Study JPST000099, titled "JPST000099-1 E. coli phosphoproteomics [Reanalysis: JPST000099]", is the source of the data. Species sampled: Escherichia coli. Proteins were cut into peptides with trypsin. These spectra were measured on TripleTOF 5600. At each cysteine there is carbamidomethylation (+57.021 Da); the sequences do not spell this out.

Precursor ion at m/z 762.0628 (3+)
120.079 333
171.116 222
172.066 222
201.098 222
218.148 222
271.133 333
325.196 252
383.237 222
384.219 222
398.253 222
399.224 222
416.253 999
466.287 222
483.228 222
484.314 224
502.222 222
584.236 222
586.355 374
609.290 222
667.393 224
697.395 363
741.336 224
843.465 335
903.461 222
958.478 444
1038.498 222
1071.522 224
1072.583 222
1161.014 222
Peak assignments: y2 at 218.148, y4 at 416.253, y6 at 586.355, y8 at 843.465, y9 at 958.478, b4 at 384.219, b9 at 903.461, y4-17 at 399.224, y7-17 at 697.395, F immonium at 120.079
Match: NGVLVFTGDYFLDEQGLPTAK [very likely]
Modified residues: none; Theoretical neutral mass: 2283.1423 Da; Mass error: +10.6 ppm; Explained intensity: 46%; Backbone bonds with an ion: 7 of 20; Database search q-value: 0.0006; Protein match: Protein YciN (yciN, P0AB63); Species: Escherichia coli; Order taken from the database: N1-L4, V5-D9, Y10-L12, E14-Q15, G16-L17, P18-T19, A20-K21